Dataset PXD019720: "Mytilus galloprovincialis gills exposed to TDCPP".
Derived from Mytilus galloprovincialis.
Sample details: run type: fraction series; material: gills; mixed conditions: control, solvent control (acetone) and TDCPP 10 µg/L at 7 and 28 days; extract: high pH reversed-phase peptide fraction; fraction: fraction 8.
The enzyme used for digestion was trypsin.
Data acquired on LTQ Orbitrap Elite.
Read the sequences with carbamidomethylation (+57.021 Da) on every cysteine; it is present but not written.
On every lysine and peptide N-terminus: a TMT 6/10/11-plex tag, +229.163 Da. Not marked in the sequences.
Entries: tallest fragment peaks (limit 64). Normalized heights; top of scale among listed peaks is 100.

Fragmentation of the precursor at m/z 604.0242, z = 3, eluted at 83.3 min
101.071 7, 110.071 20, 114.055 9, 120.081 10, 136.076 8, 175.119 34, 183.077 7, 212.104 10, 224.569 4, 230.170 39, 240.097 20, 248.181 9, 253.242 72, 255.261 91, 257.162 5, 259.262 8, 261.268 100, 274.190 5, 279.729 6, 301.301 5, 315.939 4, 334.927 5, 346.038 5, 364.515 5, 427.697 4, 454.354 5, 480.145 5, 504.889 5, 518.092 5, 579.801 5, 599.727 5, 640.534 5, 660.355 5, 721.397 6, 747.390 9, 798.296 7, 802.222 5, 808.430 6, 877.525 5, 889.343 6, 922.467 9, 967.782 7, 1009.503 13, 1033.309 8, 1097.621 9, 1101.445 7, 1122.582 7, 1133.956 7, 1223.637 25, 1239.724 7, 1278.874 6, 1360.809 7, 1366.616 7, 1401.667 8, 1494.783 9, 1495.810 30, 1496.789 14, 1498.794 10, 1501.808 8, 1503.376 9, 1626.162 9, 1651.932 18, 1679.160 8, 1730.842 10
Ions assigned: y1 = 175.119 | y2 = 274.190 | y6 = 721.397 | y7 = 808.430 | y8 = 922.467 | y9 = 1009.503 | y10 = 1122.582 | y11 = 1223.637 | y2-NH3 = 257.162 | imm. F = 120.081 | whole tag = 230.170
Candidate: KTLSNSNSFVVR (prob. 90%)
Mods: only the fixed ones
Theoretical neutral mass: 1809.0514 Da
Precursor mass error: -0.4 ppm
Matched intensity: 19%
Bonds covered: 8 of 11
Measured neutral mass: 1809.051 Da
Order taken from the database: N7-V10